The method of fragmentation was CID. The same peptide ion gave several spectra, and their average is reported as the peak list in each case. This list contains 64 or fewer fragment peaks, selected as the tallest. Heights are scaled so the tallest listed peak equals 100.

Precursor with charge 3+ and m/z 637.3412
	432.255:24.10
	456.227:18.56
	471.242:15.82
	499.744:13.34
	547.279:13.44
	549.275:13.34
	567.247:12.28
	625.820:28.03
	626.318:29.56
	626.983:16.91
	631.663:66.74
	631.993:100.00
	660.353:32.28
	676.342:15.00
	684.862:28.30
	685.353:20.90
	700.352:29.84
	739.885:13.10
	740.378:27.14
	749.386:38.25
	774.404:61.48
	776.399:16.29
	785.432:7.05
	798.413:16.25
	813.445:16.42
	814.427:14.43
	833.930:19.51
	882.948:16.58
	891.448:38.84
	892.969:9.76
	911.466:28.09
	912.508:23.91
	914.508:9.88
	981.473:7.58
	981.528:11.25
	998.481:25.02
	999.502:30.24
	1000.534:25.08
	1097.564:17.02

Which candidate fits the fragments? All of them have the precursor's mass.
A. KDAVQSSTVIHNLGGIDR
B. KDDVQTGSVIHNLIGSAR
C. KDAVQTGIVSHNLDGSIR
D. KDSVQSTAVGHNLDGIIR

KDAVQTGIVSHNLDGSIR, choice C.

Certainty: very strong
Ion assignments: 432.255 is y4, 547.279 is y5, 660.353 is y6, 774.404 is y7, 911.466 is y8, 456.227 is y8^2, 998.481 is y9, 499.744 is y9^2, 1097.564 is y10, 549.275 is y10^2, 684.862 is y13^2, 798.413 is y15^2, 833.930 is y16^2, 891.448 is y17^2, 700.352 is b7, 813.445 is b8, 912.508 is b9, 999.502 is b10, 625.820 is b12^2, 739.885 is b14^2, 981.473 is y9-17, 676.342 is y13-17^2, 740.378 is y14-17^2, 882.948 is y17-17^2, 626.318 is b6-17, 981.528 is b10-18, 785.432 is a8, 631.663 is precursor-17^3, 631.993 is precursor-17^3 M+1, 685.353 is y13^2 M+1